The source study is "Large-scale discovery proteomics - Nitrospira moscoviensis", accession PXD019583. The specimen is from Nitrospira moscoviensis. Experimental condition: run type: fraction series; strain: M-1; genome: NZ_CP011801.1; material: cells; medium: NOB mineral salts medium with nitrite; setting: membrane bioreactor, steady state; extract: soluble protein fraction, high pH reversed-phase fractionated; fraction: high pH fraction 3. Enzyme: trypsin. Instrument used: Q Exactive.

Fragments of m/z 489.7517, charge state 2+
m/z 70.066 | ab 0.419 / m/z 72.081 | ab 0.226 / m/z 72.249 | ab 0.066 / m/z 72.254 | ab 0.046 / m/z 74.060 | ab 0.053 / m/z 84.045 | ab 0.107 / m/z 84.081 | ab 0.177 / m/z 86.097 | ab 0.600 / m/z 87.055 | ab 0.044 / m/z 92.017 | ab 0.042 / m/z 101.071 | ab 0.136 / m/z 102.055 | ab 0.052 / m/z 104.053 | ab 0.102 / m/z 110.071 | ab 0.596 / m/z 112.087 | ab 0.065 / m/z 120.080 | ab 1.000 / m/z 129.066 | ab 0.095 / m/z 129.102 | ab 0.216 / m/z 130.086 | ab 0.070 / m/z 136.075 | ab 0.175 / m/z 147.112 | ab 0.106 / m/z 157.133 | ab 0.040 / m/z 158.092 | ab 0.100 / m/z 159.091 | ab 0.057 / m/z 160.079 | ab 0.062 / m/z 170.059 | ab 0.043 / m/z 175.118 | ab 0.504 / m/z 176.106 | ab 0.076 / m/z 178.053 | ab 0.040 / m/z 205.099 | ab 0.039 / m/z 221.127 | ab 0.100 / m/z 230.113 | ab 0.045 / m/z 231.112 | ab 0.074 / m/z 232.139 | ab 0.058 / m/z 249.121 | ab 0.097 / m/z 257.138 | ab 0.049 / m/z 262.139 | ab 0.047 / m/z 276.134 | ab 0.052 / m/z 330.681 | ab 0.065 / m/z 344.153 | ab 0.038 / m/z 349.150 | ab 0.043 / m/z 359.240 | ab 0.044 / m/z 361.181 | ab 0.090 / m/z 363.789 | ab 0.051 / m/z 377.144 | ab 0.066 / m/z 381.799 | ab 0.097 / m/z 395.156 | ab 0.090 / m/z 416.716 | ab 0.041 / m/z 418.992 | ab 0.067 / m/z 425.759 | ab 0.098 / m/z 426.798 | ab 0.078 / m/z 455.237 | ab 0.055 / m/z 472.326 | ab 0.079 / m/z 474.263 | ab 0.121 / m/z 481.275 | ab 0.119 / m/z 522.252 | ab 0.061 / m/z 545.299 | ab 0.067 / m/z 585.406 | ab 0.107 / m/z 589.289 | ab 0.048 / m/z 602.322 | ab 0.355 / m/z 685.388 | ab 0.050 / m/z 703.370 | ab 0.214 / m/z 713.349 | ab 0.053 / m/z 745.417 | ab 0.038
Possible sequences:
* GAFTGALADR (0.99)
Modified residues: none
Molecular formula: C42H67N13O14
Mass error: -4.3 ppm
Intensity explained: 47%
Bonds covered: 7 of 9
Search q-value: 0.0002
Source protein: Transcriptional regulator, NifA subfamily, Fis Family (NITMOv2_4144, A0A0K2GHW8)
Location: 288-297
Protein's organism: Nitrospira moscoviensis
Observed mass: 977.489 Da
Residues whose order the peaks leave open: G1-A2, A8-D9
Ion assignments: 74.060 = Imm-T, 86.097 = Imm-L/I, 101.071 = a2, 112.087 = Imm-R-NH3, 120.080 = Imm-F, 129.066 = b2, 158.092 = y1-NH3, 175.118 = y1, 221.127 = internal-FT-CO, 230.113 = internal-TGA, 231.112 = internal-FT-H2O, 249.121 = internal-FT, 276.134 = b3, 344.153 = y3-NH3, 361.181 = y3, 416.716 = y8-H2O++, 474.263 = y4, 545.299 = y5, 602.322 = y6, 703.370 = y7